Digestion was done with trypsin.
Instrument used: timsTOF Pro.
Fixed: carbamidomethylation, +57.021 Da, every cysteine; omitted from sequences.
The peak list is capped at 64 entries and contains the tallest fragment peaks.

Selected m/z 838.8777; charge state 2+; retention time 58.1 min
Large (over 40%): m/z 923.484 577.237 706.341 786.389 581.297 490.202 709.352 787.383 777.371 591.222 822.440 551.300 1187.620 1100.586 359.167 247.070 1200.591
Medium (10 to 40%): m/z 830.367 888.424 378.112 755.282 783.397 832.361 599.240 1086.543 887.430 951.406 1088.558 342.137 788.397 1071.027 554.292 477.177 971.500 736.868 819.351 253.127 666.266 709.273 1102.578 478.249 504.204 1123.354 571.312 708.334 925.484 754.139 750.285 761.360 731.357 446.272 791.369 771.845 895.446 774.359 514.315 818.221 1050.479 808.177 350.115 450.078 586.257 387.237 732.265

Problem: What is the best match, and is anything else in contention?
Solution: MDMVNYTIQSLQPH, probability 0.99

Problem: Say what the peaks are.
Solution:
247.07 → b2
253.13 → y2
350.12 → a3
378.11 → b3
477.18 → b4
581.30 → y5
591.22 → b5
709.35 → y6
822.44 → y7
830.37 → precursor-NH3²⁺
923.48 → y8
1086.54 → y9
1200.59 → y10

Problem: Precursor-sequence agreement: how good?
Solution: The m/z should be 838.8922 in theory, so the error is -17.3 ppm.

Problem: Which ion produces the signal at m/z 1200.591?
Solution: It is y10 at m/z 1200.591: the last 10 residues (NYTIQSLQPH), charge 1+.

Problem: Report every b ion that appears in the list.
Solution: b2, b3, b4 and b5.

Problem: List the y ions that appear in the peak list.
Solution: y2, y5, y6, y7, y8, y9 and y10.